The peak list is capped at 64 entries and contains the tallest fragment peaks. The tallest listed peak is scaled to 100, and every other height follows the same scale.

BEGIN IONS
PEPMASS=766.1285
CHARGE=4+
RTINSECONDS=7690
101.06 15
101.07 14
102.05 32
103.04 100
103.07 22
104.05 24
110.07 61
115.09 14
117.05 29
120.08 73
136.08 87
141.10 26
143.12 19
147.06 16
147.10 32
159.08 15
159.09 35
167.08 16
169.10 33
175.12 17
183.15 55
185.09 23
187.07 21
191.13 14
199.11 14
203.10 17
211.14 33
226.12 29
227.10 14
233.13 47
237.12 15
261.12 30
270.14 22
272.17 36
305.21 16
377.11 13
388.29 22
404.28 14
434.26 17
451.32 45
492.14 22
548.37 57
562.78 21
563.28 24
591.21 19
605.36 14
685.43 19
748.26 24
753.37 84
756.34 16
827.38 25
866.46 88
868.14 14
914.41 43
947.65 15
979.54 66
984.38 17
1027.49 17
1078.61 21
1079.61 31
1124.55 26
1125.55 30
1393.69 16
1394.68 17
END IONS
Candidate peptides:
1. (tmtpro)-EFGDLLVDNM(ox)DVPATPLSAY(ph)QIPR | very strong
Precursor error: +0.3 ppm | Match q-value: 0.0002 | Species: Homo sapiens | Observed mass: 3060.485 Da | Order taken from the database: F2-D4, D8-V12, P13-T15, Y20-I22
Annotation:
101.07 imm. Q
102.05 imm. E
104.05 imm. M
120.08 imm. F
136.08 imm. Y
175.12 y1
270.14 internal PAT
272.17 y2
305.21 tag ion
377.11 internal DNM(ox)
434.26 b1
492.14 internal DNM(ox)D
562.78 y9^2
563.28 y9^2+i
753.37 b4
756.34 y5
827.38 y6
866.46 b5
914.41 y7
979.54 b6
1027.49 y8
1078.61 b7
1124.55 y9
1125.55 y9+i
1393.69 y12
1394.68 y12+i

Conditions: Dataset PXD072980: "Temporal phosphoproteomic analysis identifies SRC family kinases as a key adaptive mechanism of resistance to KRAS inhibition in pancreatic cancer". Organism: Homo sapiens. Tryptic peptides TMT-labelled and pooled; phosphotyrosine immunoprecipitation (4G10, PT66) then Fe-NTA cleanup; C18 capillary nanoLC, DDA on Orbitrap Exploris 480; crude total peptides run on Q Exactive Plus for channel normalisation. Peptides were generated by digestion with trypsin. The instrument in this experiment was Orbitrap Exploris 480; ions were fragmented by HCD.